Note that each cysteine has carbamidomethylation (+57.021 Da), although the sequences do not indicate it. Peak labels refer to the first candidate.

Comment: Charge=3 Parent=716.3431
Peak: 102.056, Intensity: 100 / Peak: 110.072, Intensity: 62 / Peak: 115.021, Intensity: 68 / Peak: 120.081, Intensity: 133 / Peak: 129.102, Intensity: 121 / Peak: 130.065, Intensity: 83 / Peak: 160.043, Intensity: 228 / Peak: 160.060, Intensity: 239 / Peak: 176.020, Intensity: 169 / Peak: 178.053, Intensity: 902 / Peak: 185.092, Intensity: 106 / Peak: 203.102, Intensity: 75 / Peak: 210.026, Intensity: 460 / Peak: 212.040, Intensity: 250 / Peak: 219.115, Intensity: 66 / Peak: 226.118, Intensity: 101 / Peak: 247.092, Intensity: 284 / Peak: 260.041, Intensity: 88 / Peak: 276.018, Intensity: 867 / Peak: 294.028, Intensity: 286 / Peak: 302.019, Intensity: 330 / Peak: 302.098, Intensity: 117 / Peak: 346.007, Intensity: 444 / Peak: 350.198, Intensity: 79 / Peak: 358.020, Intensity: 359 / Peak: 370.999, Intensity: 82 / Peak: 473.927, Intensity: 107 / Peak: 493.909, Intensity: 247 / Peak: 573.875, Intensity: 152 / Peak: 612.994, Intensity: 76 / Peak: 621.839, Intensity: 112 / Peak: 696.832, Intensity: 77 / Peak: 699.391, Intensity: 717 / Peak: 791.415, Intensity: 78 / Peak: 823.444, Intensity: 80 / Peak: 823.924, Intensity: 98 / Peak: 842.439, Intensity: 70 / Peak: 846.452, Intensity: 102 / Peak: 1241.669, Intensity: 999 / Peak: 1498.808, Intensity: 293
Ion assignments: 699.39 is y7; 350.20 is y7++; 846.45 is y8; 1241.67 is y12; 1498.81 is y15; 302.10 is b3; 102.06 is immonium E; 120.08 is immonium F
Rank 1: DGEEAM(ox)VGTPQGLFPQGGKGR [fairly high, 90%]
Monoisotopic mass: 2146.0113 Da
Precursor error: -1.8 ppm
Share of listed intensity explained: 27%
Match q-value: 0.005
Protein: Chromogranin-A (Chga, P26339)
Protein positions: 313-333
Species: Mus musculus

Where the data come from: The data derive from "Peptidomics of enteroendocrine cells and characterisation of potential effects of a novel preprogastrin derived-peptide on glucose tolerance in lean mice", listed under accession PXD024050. The specimen is from Mus musculus. Note that the peptides were measured with no protease digestion. Instrument = Q Exactive.